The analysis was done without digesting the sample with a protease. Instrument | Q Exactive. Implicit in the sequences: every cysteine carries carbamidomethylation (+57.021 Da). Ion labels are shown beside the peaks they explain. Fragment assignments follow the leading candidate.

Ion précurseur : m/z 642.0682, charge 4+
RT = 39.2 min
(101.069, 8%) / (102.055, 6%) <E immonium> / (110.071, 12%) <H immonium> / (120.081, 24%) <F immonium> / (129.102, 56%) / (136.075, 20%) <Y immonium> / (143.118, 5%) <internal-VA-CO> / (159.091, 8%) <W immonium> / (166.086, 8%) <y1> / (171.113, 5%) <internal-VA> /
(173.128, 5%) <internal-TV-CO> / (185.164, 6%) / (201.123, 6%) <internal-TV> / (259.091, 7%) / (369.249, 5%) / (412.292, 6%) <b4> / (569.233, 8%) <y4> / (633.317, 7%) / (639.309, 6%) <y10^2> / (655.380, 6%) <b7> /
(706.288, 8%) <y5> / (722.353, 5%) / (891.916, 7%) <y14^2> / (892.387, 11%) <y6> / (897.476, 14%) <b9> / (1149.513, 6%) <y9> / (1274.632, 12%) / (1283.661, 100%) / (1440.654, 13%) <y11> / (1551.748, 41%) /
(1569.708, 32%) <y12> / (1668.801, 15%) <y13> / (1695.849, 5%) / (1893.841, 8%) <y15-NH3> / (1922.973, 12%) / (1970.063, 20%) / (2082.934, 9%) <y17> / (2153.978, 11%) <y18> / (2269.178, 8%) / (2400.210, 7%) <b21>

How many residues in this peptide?
It has 22 residues.

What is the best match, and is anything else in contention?
KAIVAGDQNVEYKGTVWHKDCF
Probability correct: 99%

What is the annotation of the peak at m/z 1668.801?
Ion: y13. m/z: 1668.801. Corresponds to the last 13 residues (VEYKGTVWHKDCF), charge 1+.

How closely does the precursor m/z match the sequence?
The mass error is -1.8 ppm, as the calculated m/z is 642.0693.

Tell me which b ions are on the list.
b4, b7, b9 and b21.